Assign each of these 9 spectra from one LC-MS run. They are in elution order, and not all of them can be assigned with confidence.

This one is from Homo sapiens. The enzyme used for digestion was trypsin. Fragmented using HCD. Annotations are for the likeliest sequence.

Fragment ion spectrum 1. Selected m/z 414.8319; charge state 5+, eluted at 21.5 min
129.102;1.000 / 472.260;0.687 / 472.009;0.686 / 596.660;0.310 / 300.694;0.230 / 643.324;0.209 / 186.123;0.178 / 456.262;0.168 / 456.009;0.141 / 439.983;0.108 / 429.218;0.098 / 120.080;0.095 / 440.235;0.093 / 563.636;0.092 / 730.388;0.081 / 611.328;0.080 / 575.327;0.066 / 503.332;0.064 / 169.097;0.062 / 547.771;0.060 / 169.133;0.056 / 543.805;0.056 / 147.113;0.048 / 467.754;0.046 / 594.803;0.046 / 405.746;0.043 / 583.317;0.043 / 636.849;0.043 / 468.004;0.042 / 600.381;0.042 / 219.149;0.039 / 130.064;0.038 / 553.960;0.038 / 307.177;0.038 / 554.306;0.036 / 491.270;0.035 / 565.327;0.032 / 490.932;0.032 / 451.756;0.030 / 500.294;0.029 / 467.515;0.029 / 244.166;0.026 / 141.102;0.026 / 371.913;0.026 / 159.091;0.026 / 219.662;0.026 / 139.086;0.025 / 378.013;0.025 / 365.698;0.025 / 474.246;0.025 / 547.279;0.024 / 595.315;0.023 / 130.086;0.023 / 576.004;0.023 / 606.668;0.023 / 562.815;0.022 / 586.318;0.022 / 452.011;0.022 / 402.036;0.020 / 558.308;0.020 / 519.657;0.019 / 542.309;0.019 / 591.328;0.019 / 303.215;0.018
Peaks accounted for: 129.102 = y1-H2O, 596.660 = y14^3, 300.694 = y5^2, 186.123 = b2, 563.636 = y13^3, 503.332 = y4, 169.097 = b2-NH3, 543.805 = y9^2, 147.113 = y1, 636.849 = y10^2, 600.381 = y5, 491.270 = b12^3 isotope, 490.932 = b12^3, 500.294 = y8^2, 159.091 = imm. W, 130.086 = y1-NH3, 402.036 = precursor-CH4SO^5, 591.328 = b10-H2O^2, 303.215 = y2
ID: GKPVRIM[+15.9949]WSQRDPSLRK [99%]
Theoretical neutral mass: 2069.1316 Da; Bonds covered: 10 of 16; Precursor neutral mass: 2069.123 Da; Stretches of unproven order: G1-K2, R5-M7, Q10-D12, S14-L15

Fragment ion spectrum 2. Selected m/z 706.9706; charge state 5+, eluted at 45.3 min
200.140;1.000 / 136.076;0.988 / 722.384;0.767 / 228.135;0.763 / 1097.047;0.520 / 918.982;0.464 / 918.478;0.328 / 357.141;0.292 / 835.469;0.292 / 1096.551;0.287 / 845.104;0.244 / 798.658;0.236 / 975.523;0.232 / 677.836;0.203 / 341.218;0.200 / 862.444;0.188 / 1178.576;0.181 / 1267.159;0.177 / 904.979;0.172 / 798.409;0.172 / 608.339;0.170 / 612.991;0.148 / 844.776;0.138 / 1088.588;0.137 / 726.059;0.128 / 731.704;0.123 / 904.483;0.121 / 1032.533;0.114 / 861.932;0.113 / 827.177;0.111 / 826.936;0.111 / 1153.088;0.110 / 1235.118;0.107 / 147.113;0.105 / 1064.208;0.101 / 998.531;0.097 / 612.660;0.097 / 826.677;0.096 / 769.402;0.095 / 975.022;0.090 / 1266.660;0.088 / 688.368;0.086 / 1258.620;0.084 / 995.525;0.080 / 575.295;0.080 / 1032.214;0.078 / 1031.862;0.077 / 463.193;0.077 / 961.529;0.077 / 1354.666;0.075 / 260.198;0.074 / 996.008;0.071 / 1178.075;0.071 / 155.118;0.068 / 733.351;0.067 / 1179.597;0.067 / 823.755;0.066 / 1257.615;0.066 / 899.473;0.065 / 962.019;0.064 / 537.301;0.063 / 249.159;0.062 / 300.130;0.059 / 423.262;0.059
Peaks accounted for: 200.140 = a2, 136.076 = imm. Y, 722.384 = y6, 228.135 = b2, 357.141 = int PGSD, 835.469 = y7, 845.104 = b23^3 isotope, 975.523 = b17^2 isotope, 677.836 = y12^2, 341.218 = b3, 1267.159 = b23^2 isotope, 608.339 = y5, 844.776 = b23^3, 1088.588 = b19^2, 726.059 = b19^3, 147.113 = y1, 998.531 = y8, 975.022 = b17^2, 1266.660 = b23^2, 688.368 = b18^3, 1258.620 = y11 isotope, 463.193 = int NANY, 1354.666 = y12, 260.198 = y2, 1257.615 = y11, 537.301 = y4, 300.130 = int NAN, 423.262 = y3
ID: NILPFDHSRVILQGRDSNIPGSDYINANYIK with an M+1 precursor [90%]
Theoretical neutral mass: 3528.8114 Da; Bonds covered: 14 of 30; From protein: Tyrosine-protein phosphatase non-receptor type 6 (PTPN6, P29350); Species: Homo sapiens; Precursor neutral mass: 3529.817 Da (M+1 peak); Stretches of unproven order: N1-I2, P4-S17, G21-D23

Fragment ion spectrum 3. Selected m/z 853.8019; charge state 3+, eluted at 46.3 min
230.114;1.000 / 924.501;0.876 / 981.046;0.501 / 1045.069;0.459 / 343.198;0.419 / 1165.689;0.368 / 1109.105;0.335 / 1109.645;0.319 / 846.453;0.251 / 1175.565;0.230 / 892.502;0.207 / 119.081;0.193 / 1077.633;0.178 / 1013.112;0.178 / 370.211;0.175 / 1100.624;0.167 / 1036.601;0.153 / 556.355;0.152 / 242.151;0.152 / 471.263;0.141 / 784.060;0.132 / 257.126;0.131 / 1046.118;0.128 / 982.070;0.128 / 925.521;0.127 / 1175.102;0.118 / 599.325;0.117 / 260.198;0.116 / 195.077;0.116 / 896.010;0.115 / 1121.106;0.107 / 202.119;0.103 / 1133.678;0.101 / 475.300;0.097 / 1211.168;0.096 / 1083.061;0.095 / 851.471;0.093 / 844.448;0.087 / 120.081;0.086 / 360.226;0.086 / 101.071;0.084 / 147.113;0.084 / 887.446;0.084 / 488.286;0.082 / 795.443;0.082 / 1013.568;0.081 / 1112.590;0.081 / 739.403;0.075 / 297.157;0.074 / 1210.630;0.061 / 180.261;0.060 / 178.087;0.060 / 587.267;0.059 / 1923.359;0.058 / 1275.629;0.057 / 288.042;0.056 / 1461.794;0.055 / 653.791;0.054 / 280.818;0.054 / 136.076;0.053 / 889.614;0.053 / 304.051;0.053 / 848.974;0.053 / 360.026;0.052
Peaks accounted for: 230.114 = b2, 924.501 = y17^2, 981.046 = y18^2, 1045.069 = y19^2, 343.198 = b3, 1109.105 = y20^2, 846.453 = y15^2, 892.502 = y17-CH4SO^2, 370.211 = int QLQ, 556.355 = y5, 242.151 = int QL, 471.263 = b4, 257.126 = int QQ, 599.325 = b5, 260.198 = y2, 202.119 = a2, 851.471 = b8-NH3, 101.071 = imm. Q, 147.113 = y1, 297.157 = int PAQ
ID: TQLQQLGVTLSM[+15.9949]TRTELSPAQIK [90%]
Theoretical neutral mass: 2558.3738 Da; Bonds covered: 9 of 22; From protein: Nucleoporin p54 (NUP54, Q7Z3B4); Species: Homo sapiens; Precursor neutral mass: 2558.384 Da; Stretches of unproven order: T1-Q2, G7-V8, T9-S18, P19-Q21

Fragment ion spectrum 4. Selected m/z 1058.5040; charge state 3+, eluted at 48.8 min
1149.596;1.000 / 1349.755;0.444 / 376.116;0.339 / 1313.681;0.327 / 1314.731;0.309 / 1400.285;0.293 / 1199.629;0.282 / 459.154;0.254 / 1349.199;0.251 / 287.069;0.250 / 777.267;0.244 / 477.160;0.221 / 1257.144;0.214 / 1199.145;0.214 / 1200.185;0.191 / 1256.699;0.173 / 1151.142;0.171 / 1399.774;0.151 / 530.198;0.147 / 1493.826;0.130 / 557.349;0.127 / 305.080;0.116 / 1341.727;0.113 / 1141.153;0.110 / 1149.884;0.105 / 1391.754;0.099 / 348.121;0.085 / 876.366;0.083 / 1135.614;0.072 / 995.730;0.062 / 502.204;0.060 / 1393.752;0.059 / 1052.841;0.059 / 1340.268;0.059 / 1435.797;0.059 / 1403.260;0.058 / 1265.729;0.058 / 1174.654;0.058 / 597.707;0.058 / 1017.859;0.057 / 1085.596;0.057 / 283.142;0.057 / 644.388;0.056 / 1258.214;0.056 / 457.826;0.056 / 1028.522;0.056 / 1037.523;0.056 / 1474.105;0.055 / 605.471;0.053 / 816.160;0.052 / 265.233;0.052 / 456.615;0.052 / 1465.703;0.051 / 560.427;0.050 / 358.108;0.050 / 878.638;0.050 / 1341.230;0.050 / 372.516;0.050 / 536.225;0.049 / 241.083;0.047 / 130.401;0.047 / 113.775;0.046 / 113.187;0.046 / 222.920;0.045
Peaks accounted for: 1149.596 = y20^2, 376.116 = b3, 1313.681 = y23^2, 459.154 = b4-H2O, 1349.199 = y24^2, 287.069 = b2-H2O, 777.267 = b7, 477.160 = b4, 1199.145 = y21^2, 530.198 = b5-H2O, 557.349 = y5, 305.080 = b2, 348.121 = a3, 1052.841 = precursor-NH3^3, 283.142 = int PAN, 358.108 = b3-H2O, 241.083 = b2-CH4SO
ID: [+42.0106]-M[+15.9949]DATANDVPSPYEVRGFPTIYFSPANKK [90%]
Theoretical neutral mass: 3172.5176 Da; Bonds covered: 7 of 27; From protein: Protein disulfide-isomerase A3 (PDIA3, P30101); Species: Homo sapiens; Precursor neutral mass: 3172.490 Da; Stretches of unproven order: M1-D2, N6-D7, P9-S23, P24-K28

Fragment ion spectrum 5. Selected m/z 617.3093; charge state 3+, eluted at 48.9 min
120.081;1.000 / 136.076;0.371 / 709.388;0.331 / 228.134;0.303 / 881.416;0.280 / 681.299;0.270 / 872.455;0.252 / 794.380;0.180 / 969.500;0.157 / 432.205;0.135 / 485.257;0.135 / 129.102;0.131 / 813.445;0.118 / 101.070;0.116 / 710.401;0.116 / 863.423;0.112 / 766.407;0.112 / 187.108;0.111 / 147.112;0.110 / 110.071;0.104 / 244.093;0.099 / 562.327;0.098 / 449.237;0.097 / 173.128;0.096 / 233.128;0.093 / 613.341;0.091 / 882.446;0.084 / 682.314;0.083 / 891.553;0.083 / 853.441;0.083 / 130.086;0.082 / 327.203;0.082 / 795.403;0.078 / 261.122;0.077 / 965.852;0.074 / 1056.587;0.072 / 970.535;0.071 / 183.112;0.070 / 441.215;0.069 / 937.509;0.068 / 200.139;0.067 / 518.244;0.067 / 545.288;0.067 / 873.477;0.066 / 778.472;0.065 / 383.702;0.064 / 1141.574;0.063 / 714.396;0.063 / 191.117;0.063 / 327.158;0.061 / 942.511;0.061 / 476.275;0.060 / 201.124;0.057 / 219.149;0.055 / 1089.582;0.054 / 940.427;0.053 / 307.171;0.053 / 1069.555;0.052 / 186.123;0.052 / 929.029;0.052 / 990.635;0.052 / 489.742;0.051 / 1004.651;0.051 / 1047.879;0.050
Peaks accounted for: 120.081 = imm. F, 136.076 = imm. Y, 709.388 = y6, 228.134 = int IN, 881.416 = b7, 681.299 = b5, 872.455 = y7, 794.380 = b6, 969.500 = y8, 432.205 = y4-NH3, 485.257 = y8^2, 129.102 = y1-H2O, 147.112 = y1, 562.327 = y5, 449.237 = y4, 173.128 = int IS-CO, 233.128 = int PY-CO, 130.086 = y1-NH3, 261.122 = int PY, 183.112 = int IS-H2O, 441.215 = b7^2, 200.139 = int IN-CO, 518.244 = b4, 545.288 = y5-NH3, 201.124 = int IS, 489.742 = b8^2
ID: [+42.0106]-FDRGYISPYFINTSK [99%]
Theoretical neutral mass: 1848.9046 Da; Bonds covered: 9 of 14; From protein: 60 kDa heat shock protein, mitochondrial (HSPD1, P10809); Species: Homo sapiens; Precursor neutral mass: 1848.906 Da; Stretches of unproven order: F1-G4, N12-S14

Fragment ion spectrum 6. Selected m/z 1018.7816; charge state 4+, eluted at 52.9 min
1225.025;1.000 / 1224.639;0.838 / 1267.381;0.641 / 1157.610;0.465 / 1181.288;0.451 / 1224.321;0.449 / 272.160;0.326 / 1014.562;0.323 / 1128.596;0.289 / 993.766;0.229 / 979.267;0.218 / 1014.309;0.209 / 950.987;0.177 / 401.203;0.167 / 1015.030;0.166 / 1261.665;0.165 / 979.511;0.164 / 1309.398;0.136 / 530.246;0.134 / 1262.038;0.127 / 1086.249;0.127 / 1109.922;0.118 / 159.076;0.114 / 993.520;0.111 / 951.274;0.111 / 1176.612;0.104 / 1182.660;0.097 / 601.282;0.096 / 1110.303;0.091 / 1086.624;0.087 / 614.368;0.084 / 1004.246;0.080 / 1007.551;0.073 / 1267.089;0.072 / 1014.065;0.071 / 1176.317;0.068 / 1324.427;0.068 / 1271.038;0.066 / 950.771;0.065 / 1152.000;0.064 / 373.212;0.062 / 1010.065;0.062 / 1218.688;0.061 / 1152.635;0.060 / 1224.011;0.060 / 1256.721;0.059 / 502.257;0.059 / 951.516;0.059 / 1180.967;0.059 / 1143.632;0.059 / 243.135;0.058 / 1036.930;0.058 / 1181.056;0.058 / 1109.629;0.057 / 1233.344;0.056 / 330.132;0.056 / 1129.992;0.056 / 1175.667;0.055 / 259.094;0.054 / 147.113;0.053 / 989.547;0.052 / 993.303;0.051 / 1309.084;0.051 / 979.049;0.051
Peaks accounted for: 1157.610 = y30^3, 1181.288 = y31^3, 272.160 = b3, 1128.596 = y29^3, 401.203 = b4, 530.246 = b5, 159.076 = b2, 1176.612 = y20^2, 601.282 = b6, 330.132 = int EEA, 147.113 = y1
ID: TGIEEASGAFVYLRQPYYATRVNAADIENRVLELNK with an M+1 precursor [80%]
Precursor neutral mass: 4071.097 Da (M+1 peak)

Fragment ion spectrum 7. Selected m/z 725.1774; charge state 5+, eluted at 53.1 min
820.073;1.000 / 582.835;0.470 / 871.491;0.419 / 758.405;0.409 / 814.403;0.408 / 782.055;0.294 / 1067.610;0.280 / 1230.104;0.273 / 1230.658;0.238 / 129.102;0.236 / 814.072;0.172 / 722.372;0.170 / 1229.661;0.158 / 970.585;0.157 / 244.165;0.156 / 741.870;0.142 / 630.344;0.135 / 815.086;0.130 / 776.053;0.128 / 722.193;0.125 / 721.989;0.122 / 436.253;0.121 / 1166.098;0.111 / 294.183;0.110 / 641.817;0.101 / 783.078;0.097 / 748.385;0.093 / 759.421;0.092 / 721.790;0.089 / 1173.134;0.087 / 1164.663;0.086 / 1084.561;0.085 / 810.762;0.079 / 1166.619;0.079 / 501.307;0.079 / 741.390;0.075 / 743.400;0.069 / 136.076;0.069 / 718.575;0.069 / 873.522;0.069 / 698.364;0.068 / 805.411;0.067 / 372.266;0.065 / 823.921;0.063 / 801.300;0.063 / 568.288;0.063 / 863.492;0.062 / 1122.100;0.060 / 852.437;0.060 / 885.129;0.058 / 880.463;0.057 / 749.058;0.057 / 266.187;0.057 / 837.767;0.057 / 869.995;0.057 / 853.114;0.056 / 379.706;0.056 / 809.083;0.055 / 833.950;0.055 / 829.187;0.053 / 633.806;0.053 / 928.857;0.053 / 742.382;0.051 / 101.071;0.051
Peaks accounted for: 820.073 = b21^3, 582.835 = y10^2, 871.491 = y7, 758.405 = y6, 814.403 = b14-H2O^2, 782.055 = b20^3, 1067.610 = y9, 129.102 = y1-H2O, 244.165 = y2, 741.870 = b13^2, 630.344 = y5, 436.253 = y7^2, 294.183 = int PPV, 641.817 = b11^2, 748.385 = b19^3, 1164.663 = y10, 501.307 = y4, 741.390 = y6-NH3, 136.076 = imm. Y, 372.266 = y3, 852.437 = b22^3, 379.706 = y6^2, 101.071 = imm. Q
ID: KYEGGRELSDFISYLQREATNPPVIQEEKPK [90%]
Theoretical neutral mass: 3620.8475 Da; Bonds covered: 12 of 30; From protein: Protein disulfide-isomerase A3 (PDIA3, P30101); Species: Homo sapiens; Precursor neutral mass: 3620.851 Da; Stretches of unproven order: K1-F11, I12-S13, Y14-A19, P23-V24, P30-K31

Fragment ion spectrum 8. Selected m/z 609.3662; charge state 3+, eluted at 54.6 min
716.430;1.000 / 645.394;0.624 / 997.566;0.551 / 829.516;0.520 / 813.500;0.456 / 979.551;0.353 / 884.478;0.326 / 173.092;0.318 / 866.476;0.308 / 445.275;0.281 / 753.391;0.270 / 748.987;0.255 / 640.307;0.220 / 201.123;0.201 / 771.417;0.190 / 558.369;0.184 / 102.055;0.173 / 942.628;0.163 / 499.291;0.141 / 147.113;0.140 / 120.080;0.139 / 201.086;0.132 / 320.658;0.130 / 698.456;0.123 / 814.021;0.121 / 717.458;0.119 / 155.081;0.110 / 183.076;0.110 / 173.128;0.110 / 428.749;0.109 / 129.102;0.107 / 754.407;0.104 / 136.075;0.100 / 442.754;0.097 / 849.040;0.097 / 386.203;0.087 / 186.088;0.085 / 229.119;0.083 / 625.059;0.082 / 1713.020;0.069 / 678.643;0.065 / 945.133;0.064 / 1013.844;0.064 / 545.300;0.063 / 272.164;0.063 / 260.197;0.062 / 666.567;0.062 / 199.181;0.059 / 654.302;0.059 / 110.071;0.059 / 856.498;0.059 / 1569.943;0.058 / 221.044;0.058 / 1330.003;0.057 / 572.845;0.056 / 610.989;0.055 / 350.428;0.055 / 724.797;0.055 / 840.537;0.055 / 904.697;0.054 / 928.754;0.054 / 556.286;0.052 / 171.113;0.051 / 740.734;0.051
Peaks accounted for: 716.430 = y7, 645.394 = y6, 997.566 = b9, 829.516 = y8, 813.500 = y15^2, 979.551 = b9-H2O, 884.478 = b8, 173.092 = a2, 866.476 = b8-H2O, 445.275 = y4, 753.391 = b7-H2O, 640.307 = b6-H2O, 201.123 = int SI, 102.055 = a1, 499.291 = b9^2, 147.113 = y1, 201.086 = b2, 320.658 = b6-H2O^2, 698.456 = y13^2, 183.076 = b2-H2O, 173.128 = int SI-CO, 129.102 = y1-H2O, 386.203 = b7^2, 186.088 = int GQ, 260.197 = y2, 171.113 = int IG
ID: EAETARLLIIASIGQLK [99%]
Theoretical neutral mass: 1825.0673 Da; Bonds covered: 10 of 16; From protein: Tubulin-specific chaperone E (TBCE, Q15813); Species: Homo sapiens; Precursor neutral mass: 1825.077 Da; Stretches of unproven order: E1-A2, E3-T4, A5-L7, S12-I13, G14-Q15

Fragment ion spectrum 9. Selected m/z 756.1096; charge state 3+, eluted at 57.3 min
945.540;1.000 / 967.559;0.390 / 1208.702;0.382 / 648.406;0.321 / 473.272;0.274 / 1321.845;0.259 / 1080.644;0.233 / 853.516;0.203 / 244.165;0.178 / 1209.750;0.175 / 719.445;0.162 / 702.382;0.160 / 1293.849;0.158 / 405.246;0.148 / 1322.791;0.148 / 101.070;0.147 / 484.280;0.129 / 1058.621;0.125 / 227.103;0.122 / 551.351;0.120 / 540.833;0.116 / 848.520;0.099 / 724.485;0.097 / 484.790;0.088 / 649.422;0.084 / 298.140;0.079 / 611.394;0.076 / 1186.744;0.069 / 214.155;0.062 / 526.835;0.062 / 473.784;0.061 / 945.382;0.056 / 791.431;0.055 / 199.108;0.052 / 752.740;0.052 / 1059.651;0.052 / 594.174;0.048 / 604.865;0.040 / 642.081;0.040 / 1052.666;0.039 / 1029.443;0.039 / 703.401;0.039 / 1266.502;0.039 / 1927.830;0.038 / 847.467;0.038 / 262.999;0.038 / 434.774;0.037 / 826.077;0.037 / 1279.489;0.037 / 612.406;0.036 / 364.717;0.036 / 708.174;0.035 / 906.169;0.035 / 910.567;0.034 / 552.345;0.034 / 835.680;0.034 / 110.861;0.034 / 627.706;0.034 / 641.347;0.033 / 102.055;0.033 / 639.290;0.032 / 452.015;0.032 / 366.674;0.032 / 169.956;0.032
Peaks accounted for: 945.540 = y9, 967.559 = b8, 1208.702 = b10, 648.406 = y6, 473.272 = y9^2, 1080.644 = b9, 853.516 = b7, 244.165 = y2, 719.445 = y7, 101.070 = imm. Q, 484.280 = b8^2, 1058.621 = y10, 227.103 = int PE, 551.351 = y5, 540.833 = b9^2, 724.485 = b6, 298.140 = int PEA, 611.394 = b5, 199.108 = int PE-CO, 604.865 = b10^2, 102.055 = imm. E
ID: LRLLDLENIQIPEAPPPIPK [99%]
Theoretical neutral mass: 2265.3097 Da; Bonds covered: 11 of 19; From protein: Engulfment and cell motility protein 2 (ELMO2, Q96JJ3); Species: Homo sapiens; Precursor neutral mass: 2265.307 Da; Stretches of unproven order: L1-D5, P12-E13, P16-I18, P19-K20